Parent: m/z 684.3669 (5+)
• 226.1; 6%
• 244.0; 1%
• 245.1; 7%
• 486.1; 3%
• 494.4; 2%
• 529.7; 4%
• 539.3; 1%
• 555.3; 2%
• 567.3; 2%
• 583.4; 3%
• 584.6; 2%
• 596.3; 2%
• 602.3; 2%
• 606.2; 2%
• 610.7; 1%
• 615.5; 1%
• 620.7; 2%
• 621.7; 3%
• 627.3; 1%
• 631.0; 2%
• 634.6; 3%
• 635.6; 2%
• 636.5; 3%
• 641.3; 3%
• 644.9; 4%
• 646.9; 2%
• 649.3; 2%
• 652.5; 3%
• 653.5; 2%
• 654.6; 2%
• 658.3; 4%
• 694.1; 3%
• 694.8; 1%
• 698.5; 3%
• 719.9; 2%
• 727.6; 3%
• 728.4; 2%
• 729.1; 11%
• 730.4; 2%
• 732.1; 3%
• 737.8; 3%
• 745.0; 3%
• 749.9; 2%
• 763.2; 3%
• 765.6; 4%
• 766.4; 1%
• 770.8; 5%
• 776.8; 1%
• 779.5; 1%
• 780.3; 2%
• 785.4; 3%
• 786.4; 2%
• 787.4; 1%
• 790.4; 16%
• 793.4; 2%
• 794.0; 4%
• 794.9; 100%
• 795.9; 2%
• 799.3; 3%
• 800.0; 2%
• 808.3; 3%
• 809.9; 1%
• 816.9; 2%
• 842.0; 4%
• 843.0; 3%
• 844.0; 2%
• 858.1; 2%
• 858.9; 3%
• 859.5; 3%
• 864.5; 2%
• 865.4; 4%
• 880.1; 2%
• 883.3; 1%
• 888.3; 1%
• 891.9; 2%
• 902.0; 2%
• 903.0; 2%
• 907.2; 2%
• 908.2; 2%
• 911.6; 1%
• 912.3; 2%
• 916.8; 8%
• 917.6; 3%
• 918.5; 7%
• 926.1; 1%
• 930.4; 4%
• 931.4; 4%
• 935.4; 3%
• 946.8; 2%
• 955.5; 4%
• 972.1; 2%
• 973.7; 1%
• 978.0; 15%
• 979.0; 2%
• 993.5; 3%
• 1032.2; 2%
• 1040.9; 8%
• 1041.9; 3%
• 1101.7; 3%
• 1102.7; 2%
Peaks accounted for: 245.1 (y2 +PE), 583.4 (y5 +PLK), 930.4 (y18(2+)), 790.4 (b22(3+)), 226.1 (b2-H2O)
Peptide call: DKPTLINLKTTIGYGSELQGTHSVHGSPLKPE
How sure: 0.99
Mods: none
Chemical formula: C151H245N41O49
Theoretical neutral mass: 3416.7940 Da
Precursor error: +1.2 ppm
Share of listed intensity explained: 9%
Source protein: Probable transketolase (SPBC2G5.05, Q9URM2)
Protein positions: 244-275
Residues the ladder does not order: D1-Y14, G15-H22, S23-S27, P28-K30, P31-E32

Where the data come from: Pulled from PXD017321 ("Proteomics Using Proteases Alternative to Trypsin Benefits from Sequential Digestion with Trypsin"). Origin (species): Schizosaccharomyces pombe OY26. Conditions of this sample: strain: oy26; material: whole cell lysate; extract: in-gel digest with AspN. enzyme=Asp-N. Peptides were fragmented with CID and the spectra were recorded on LTQ Orbitrap Elite. The fragment scans are low resolution (about ±0.5 m/z).